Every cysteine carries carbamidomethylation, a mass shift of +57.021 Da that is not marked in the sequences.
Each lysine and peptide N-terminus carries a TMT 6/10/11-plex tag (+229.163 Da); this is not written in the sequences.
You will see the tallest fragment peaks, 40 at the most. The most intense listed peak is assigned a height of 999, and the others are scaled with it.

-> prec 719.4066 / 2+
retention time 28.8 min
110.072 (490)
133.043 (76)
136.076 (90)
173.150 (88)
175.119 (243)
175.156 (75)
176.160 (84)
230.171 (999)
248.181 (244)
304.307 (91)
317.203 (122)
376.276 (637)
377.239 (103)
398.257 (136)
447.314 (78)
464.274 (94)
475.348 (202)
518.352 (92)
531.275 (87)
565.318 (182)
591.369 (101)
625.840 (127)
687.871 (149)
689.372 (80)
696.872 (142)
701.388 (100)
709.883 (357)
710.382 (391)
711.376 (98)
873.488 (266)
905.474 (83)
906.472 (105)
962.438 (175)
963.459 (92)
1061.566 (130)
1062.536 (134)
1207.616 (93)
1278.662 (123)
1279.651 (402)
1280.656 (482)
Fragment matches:
y1 +K: 376.276
y2 +A: 447.314
y3 +A: 518.352
y6 +PEQ(+0.98): 873.488
y8 +ST: 1061.566
b1 +F: 377.239
b2 +S: 464.274
b3 +T: 565.318
b8: 1062.536
cleaved tag: 230.171
What it could be:
#1 FSTPEQ(+0.98)AAK: 0.95
Modifications: deamidation on Q6 | Chemical formula: C59[13C]8H106N12[15N]2O20 | Theoretical neutral mass: 1436.7917 Da | Precursor error: +4.8 ppm | Explained intensity: 35% | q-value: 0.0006 | Neutral mass: 1436.799 Da | Order not fixed by the main ion series: P4-Q6

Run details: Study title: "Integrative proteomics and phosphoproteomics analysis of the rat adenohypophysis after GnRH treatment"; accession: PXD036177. Derived from Rattus norvegicus. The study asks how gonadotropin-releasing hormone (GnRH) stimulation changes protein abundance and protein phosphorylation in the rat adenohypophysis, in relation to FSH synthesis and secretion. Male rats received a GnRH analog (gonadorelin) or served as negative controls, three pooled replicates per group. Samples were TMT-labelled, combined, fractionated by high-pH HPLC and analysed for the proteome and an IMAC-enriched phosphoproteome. Conditions of this sample: material: adenohypophysis; multiplexed conditions: negative control and GnRH (gonadorelin) treated. For digestion, trypsin was used. Instrument and fragmentation method: Q Exactive HF, HCD.